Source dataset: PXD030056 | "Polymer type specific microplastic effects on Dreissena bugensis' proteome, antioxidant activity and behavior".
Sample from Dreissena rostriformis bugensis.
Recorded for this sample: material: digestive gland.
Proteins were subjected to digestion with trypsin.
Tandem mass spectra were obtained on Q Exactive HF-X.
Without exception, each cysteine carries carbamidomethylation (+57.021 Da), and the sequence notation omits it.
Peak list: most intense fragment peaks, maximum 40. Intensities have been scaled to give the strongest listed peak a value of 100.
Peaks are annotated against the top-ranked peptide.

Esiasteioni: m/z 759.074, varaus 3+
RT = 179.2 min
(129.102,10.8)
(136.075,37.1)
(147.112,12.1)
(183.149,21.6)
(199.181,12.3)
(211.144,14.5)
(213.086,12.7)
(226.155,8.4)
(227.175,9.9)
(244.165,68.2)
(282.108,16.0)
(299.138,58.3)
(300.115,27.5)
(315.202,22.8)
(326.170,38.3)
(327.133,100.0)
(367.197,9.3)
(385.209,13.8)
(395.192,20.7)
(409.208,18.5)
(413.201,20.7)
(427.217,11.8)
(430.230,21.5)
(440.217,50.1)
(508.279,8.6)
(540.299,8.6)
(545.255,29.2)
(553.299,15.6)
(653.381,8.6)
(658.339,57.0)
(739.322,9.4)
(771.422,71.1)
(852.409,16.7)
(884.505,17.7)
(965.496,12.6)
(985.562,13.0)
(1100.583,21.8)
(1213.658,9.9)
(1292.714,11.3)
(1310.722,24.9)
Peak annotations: y(1)+ 147.112, y(2)+ 244.165, y(3)+ 315.202, y(4)+ 430.230, y(5)+ 545.255, y(6)+ 658.339, y(7)+ 771.422, y(8)+ 884.505, y(9)+ 985.562, y(10)+ 1100.583, y(11)+ 1213.658, y(12)+ 1310.722, b(2)+ 327.133, b(3)+ 440.217, b(4)+ 553.299, b(7)+ 852.409, b(8)+ 965.496, y(1)-H2O+ 129.102, y(2)-H2O+ 226.155, y(4)-NH3+ 413.201, y(12)-H2O+ 1292.714, a(2)+ 299.138, int(LP-CO) 183.149, int(IL-CO) 199.181, int(LP) 211.144, int(PD) 213.086, int(IL) 227.175, int(PDS-H2O) 282.108, int(PDS) 300.115, int(LPD) 326.170, int(PLDT) 427.217, int(PLDTL) 540.299, int(PLDTLL) 653.381, immonium Y 136.075
Leading candidate: YYILPDSLPLDTLLIDDAPK
Conf.: high
Theoretical neutral mass: 2274.2035 Da | Protein match: Small nuclear ribonucleoprotein Sm D1 (DPMN_171208, A0A9D4DXN8)